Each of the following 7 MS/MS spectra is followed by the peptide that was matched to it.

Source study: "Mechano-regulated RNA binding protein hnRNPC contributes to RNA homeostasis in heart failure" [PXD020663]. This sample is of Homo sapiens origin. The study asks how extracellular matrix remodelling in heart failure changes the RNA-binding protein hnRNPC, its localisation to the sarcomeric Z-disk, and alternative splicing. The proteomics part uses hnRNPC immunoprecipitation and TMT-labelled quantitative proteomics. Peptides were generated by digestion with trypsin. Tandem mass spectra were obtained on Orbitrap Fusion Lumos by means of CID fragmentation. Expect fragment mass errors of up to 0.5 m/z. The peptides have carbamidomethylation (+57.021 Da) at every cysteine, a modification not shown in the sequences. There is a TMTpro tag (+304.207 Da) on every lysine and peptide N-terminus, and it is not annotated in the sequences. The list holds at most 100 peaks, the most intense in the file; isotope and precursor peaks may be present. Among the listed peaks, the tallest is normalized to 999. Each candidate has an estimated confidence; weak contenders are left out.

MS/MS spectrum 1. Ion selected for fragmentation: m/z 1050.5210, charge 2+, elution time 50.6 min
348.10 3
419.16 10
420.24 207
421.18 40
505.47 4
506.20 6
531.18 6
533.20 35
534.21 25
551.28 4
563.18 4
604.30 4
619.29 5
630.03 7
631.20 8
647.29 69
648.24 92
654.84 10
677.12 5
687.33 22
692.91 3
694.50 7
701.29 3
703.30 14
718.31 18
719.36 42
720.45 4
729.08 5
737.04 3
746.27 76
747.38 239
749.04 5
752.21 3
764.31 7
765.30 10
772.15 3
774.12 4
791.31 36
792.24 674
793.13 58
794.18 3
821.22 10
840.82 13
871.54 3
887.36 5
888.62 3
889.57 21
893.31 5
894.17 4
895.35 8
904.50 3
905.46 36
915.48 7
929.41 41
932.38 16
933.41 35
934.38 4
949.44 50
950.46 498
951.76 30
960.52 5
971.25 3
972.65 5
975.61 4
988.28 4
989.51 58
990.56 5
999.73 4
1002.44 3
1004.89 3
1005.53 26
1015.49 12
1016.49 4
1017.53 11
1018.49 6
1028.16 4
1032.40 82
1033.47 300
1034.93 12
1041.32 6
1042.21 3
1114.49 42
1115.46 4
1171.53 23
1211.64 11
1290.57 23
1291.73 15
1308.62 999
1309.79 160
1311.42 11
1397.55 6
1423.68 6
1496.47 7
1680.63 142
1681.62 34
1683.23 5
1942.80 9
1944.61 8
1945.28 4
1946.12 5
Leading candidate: DPCDPPGQPEVTNITR - fairly confident, 90%
Calculated mass: 2099.0278 Da
Precursor error: -0.2 ppm
Matched intensity: 53%
Bonds covered: 4 of 15
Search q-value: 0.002
Precursor neutral mass: 2099.027 Da
Annotated peaks:
- 420.24: b1
- 421.18: b1 iso1
- 792.24: b4
- 793.13: b4 iso1
- 929.41: y8
- 1114.49: y10
- 1115.46: y10 iso1
- 1171.53: b8
- 1290.57: y12-H2O
- 1291.73: y12-H2O iso1
- 1308.62: y12
- 1309.79: y12 iso1
- 1680.63: y15
- 1681.62: y15 iso1

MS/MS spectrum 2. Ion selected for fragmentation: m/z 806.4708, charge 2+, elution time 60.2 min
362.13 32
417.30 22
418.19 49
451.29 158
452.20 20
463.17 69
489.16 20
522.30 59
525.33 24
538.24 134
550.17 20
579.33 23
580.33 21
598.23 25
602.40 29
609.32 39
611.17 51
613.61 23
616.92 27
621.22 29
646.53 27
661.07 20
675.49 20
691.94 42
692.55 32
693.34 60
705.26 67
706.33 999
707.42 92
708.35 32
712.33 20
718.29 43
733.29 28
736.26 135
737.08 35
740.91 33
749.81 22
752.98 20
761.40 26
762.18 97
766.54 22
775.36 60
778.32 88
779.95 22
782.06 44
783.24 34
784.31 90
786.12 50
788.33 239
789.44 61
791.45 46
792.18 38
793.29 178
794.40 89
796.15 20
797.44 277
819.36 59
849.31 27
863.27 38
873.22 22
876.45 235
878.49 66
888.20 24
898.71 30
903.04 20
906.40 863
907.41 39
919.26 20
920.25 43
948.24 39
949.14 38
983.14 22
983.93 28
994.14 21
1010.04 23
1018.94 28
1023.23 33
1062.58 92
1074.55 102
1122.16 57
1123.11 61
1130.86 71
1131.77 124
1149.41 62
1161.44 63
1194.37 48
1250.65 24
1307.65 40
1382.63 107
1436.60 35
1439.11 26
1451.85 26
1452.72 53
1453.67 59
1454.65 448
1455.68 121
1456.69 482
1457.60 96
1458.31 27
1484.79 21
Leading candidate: GTSWGLPASK - confident, 99%
Calculated mass: 1610.9277 Da
Precursor error: -0.4 ppm
Matched intensity: 49%
Bonds covered: 9 of 9
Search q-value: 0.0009
Precursor neutral mass: 1610.927 Da
Annotated peaks:
- 362.13: b1
- 451.29: y1
- 452.20: y1 iso1
- 463.17: b2
- 522.30: a3
- 538.24: y2
- 550.17: b3
- 609.32: y3
- 706.33: y4
- 707.42: y4 iso1
- 718.29: b4-H2O
- 736.26: b4
- 737.08: b4 iso1
- 775.36: b5-H2O
- 793.29: b5
- 794.40: b5 iso1
- 797.44: prec-H2O^2+
- 819.36: y5
- 876.45: y6
- 906.40: b6
- 907.41: b6 iso1
- 1062.58: y7
- 1074.55: b8
- 1161.44: b9
- 1250.65: y9

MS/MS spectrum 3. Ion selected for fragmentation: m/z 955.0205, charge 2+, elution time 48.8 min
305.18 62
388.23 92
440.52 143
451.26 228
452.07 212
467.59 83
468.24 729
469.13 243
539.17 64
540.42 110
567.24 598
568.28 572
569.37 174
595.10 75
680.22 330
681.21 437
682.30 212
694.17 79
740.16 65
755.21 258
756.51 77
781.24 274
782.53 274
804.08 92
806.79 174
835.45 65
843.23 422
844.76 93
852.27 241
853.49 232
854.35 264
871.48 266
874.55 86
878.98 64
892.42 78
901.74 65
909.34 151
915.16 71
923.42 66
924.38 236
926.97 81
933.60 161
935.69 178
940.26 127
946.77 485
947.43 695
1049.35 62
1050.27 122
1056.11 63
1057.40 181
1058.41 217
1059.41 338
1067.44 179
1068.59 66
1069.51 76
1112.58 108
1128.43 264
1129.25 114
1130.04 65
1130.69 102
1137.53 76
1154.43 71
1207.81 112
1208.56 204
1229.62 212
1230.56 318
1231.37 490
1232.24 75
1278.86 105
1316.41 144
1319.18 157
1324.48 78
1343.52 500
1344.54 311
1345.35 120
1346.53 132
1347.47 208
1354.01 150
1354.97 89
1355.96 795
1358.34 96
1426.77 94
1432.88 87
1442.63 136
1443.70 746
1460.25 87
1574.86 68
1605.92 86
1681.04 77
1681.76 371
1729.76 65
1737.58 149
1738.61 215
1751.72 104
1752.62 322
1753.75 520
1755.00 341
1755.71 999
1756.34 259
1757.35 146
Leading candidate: YVITATNSCGSK - confident, 99%
Calculated mass: 1908.0272 Da
Precursor error: -0.4 ppm
Matched intensity: 23%
Bonds covered: 9 of 11
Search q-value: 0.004
Precursor neutral mass: 1908.026 Da
Annotated peaks:
- 451.26: y1
- 468.24: b1
- 469.13: b1 iso1
- 539.17: a2
- 567.24: b2
- 595.10: y3
- 680.22: b3
- 755.21: y4
- 781.24: b4
- 835.45: b5-NH3
- 852.27: b5
- 946.77: prec-NH3^2+
- 1049.35: b7-H2O
- 1057.40: y7
- 1067.44: b7
- 1068.59: b7 iso1
- 1128.43: y8
- 1129.25: y8 iso1
- 1137.53: b8-NH3
- 1154.43: b8
- 1229.62: y9
- 1324.48: y10-H2O

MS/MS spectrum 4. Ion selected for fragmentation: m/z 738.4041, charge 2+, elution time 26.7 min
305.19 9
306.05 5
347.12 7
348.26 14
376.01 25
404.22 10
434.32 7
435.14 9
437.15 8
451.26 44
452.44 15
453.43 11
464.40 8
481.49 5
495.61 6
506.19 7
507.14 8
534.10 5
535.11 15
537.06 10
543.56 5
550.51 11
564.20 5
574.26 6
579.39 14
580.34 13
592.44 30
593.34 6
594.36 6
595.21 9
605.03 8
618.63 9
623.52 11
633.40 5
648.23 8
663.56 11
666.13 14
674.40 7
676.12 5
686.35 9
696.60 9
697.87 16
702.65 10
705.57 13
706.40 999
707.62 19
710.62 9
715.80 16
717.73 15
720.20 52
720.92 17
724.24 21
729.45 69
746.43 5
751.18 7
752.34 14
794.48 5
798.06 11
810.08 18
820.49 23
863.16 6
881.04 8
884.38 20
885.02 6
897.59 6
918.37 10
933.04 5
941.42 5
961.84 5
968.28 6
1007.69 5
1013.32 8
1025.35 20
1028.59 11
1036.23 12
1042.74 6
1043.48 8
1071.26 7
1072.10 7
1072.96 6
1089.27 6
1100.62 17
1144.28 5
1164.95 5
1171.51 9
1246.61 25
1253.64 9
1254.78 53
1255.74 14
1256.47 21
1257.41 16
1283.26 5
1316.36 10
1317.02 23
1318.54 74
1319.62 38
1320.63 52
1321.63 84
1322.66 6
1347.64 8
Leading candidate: ASEM[Oxidation]ASQK - fairly confident, 90%
Calculated mass: 1474.7947 Da
Precursor error: -0.7 ppm
Matched intensity: 11%
Bonds covered: 3 of 7
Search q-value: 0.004
Precursor neutral mass: 1474.794 Da
Annotated peaks:
- 376.01: b1
- 451.26: y1
- 452.44: y1 iso1
- 592.44: b3
- 593.34: b3 iso1
- 720.20: y4-NH3
- 729.45: prec-H2O^2+
- 884.38: y5

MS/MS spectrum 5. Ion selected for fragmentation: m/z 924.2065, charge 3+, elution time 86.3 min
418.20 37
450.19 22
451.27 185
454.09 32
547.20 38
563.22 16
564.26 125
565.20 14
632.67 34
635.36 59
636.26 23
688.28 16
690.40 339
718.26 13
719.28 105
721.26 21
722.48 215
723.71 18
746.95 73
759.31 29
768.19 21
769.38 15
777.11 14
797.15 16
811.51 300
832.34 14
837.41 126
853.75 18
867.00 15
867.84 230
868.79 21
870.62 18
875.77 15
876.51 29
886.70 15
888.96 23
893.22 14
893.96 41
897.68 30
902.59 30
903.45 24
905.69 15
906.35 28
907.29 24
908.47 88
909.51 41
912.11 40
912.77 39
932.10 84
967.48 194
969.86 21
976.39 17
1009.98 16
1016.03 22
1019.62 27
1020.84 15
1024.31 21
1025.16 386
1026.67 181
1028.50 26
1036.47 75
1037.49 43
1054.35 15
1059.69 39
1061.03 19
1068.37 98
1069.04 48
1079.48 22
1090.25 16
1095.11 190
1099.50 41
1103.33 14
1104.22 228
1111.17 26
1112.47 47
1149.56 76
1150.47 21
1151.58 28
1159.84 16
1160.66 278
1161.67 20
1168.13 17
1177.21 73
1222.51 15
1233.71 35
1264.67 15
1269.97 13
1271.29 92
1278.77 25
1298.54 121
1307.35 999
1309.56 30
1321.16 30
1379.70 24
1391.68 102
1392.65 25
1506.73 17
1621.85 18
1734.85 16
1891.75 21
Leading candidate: LEGDLKDLELQADSAIK - confident, 99%
Calculated mass: 2769.5946 Da
Precursor error: +1.1 ppm
Matched intensity: 63%
Bonds covered: 15 of 16
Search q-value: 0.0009
Precursor neutral mass: 2769.598 Da
Annotated peaks:
- 418.20: b1
- 451.27: y1
- 547.20: b2
- 564.26: y2
- 565.20: y2 iso1
- 635.36: y3
- 636.26: y3 iso1
- 690.40: b7^2+
- 719.28: b4
- 722.48: y4
- 746.95: b8^2+
- 811.51: b9^2+
- 832.34: b5
- 837.41: y5
- 867.84: b10^2+
- 908.47: y6
- 909.51: y6 iso1
- 932.10: b11^2+
- 967.48: b12^2+
- 1016.03: b13-H2O^2+
- 1025.16: b13^2+
- 1026.67: y13^2+
- 1036.47: y7
- 1037.49: y7 iso1
- 1068.37: b14^2+
- 1095.11: b15-H2O^2+
- 1104.22: b15^2+
- 1112.47: y15^2+
- 1149.56: y8
- 1150.47: y8 iso1
- 1151.58: b16-H2O^2+
- 1160.66: b16^2+
- 1177.21: y16^2+
- 1264.67: b6
- 1278.77: y9
- 1379.70: b7
- 1391.68: y10
- 1392.65: y10 iso1
- 1506.73: y11
- 1621.85: b9

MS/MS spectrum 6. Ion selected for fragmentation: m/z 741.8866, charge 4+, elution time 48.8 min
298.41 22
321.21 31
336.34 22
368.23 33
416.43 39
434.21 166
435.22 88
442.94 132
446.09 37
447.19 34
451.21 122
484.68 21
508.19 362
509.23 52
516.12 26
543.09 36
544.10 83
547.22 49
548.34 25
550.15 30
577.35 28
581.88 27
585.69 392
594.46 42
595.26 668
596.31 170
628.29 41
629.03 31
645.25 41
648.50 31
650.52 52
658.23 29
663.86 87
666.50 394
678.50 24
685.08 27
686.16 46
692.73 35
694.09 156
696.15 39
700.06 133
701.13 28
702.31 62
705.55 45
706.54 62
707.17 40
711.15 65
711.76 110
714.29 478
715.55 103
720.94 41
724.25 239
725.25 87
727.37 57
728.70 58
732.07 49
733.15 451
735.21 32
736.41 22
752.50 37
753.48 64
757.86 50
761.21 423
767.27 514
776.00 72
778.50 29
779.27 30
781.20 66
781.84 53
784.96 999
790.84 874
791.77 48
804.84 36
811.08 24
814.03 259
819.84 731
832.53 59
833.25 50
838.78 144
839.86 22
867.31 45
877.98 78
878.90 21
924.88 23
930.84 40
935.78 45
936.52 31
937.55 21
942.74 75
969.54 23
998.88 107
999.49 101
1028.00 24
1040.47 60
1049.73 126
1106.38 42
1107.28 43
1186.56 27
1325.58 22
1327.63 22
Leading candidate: RHAEQERDELADEITNSASGK - confident, 99%
Calculated mass: 2963.5194 Da
Precursor error: -0.7 ppm
Matched intensity: 53%
Bonds covered: 10 of 20
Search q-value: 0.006
Precursor neutral mass: 2963.517 Da
Annotated peaks:
- 434.21: y1-NH3 or y6^2+
- 451.21: y1
- 508.19: y2
- 509.23: y2 iso1
- 585.69: b12^3+
- 595.26: y3
- 596.31: y3 iso1
- 666.50: y4 or b14^3+
- 700.06: b15^3+
- 753.48: y5
- 767.27: b17^3+
- 784.96: b10^2+
- 790.84: b18^3+
- 819.84: y13^2+ or b19^3+
- 838.78: b20^3+
- 867.31: y6
- 998.88: b14^2+
- 1049.73: b15^2+
- 1325.58: y10

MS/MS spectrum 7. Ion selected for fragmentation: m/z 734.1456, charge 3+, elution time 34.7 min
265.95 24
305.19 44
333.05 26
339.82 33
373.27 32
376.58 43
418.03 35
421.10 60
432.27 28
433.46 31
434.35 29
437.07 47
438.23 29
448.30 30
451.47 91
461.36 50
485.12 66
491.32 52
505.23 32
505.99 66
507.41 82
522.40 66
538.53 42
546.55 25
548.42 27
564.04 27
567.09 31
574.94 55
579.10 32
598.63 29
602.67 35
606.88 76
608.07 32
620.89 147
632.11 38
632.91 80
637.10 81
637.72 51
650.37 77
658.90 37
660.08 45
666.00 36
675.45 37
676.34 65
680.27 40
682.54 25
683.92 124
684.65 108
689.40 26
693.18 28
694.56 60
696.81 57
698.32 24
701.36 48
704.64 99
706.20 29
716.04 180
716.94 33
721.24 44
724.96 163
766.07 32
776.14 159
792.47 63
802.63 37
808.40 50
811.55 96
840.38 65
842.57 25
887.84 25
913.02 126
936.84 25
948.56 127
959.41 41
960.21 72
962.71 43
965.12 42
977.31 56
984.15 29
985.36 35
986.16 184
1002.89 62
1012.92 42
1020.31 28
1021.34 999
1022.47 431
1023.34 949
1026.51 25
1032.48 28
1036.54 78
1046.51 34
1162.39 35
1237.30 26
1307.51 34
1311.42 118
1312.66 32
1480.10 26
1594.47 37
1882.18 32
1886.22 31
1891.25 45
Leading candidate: AKKPAAAAGAK - confident, 99%
Calculated mass: 2199.4209 Da
Precursor error: -2.7 ppm
Matched intensity: 12%
Bonds covered: 10 of 10
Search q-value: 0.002
Precursor neutral mass: 2199.415 Da
Annotated peaks:
- 432.27: y7^2+
- 451.47: y1
- 522.40: y2
- 620.89: b3^2+
- 650.37: y4
- 776.14: b7^2+
- 792.47: y6
- 808.40: b2
- 811.55: b8^2+
- 913.02: y10^2+
- 1480.10: b6